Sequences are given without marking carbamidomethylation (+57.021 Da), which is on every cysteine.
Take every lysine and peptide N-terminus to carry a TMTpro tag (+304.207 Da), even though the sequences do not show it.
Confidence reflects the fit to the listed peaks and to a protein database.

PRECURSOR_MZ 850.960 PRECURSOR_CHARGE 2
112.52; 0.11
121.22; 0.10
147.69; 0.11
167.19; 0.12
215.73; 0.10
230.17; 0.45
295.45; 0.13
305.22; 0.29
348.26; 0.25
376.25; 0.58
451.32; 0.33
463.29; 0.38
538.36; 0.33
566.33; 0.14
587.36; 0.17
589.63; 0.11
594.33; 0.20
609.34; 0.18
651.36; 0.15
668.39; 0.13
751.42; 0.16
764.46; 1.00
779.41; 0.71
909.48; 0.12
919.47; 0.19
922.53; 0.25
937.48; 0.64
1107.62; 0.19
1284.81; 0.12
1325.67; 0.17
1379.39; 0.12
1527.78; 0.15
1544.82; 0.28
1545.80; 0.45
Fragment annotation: 451.32 y1, 538.36 y2, 764.46 y4, 922.53 y6, 1325.67 y10, 376.25 b1, 463.29 b2, 594.33 b3, 651.36 b4, 779.41 b5, 937.48 b7, 919.47 b7-H2O, 348.26 a1, 566.33 a3, 751.42 a5, 909.48 a7, 305.22 intact tag
First choice: ASMGQASPESK
Estimated probability: 99%
Other possibilities: -
Elemental formula: C59[13C]14H123N15[15N]4O24S | Calculated monoisotopic mass: 1699.9060 Da | Explained intensity: 66% | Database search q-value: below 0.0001 | Protein match: Plexin domain-containing protein 2 (Plxdc2, Q9DC11) | Position in protein: 80-90 | Order not fixed by the main ion series: A6-S7, P8-E9

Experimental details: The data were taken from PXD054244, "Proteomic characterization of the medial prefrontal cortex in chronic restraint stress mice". The sample is from Mus musculus. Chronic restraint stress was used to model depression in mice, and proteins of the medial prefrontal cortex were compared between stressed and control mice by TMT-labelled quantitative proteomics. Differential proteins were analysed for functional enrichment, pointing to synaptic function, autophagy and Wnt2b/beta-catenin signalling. Sample details: material: medial prefrontal cortex. The digestion used trypsin. Instrument = Orbitrap Fusion Lumos.